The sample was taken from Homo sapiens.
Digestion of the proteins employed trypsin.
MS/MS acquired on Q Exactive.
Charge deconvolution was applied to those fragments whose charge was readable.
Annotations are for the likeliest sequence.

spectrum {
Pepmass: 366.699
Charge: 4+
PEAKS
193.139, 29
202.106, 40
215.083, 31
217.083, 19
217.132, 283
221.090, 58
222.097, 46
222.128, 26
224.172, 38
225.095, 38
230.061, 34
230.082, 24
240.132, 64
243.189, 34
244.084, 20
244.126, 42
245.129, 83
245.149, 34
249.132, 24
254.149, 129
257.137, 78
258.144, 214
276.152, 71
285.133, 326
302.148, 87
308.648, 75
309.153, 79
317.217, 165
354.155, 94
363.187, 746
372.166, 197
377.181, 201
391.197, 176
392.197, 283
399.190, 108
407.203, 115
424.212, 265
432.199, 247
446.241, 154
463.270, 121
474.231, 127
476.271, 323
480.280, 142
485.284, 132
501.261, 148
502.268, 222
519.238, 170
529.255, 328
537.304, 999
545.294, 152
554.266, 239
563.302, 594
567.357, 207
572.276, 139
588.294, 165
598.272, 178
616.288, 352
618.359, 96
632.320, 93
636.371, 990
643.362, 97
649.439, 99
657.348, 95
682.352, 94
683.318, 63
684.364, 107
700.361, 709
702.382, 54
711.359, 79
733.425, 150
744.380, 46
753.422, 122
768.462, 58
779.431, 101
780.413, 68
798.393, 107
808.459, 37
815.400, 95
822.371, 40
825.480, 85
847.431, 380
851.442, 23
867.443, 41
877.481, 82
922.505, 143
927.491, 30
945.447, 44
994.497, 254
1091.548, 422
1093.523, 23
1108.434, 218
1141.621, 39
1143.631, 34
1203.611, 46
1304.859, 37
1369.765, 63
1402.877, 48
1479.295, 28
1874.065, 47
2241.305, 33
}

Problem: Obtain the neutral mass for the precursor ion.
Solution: A neutral mass of 1462.767 Da follows from (m/z − 1.00728) × 4.

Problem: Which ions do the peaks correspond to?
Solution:
* 245.13 = b2
* 258.14 = y2-H2O
* 276.15 = y2
* 354.16 = int(FHS-H2O)
* 363.19 = y3
* 372.17 = int(FHS)
* 392.20 = int(PFF)
* 424.21 = y7^2
* 432.20 = int(FFH)
* 476.27 = y4
* 519.24 = int(FFHS)
* 529.26 = int(PFFH)
* 545.29 = y5-H2O
* 563.30 = y5
* 616.29 = int(PFFHS)
* 682.35 = y6-H2O
* 700.36 = y6
* 847.43 = y7
* 994.50 = y8
* 1091.55 = y9

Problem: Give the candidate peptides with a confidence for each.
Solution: MIKPFFHSLSEK, very high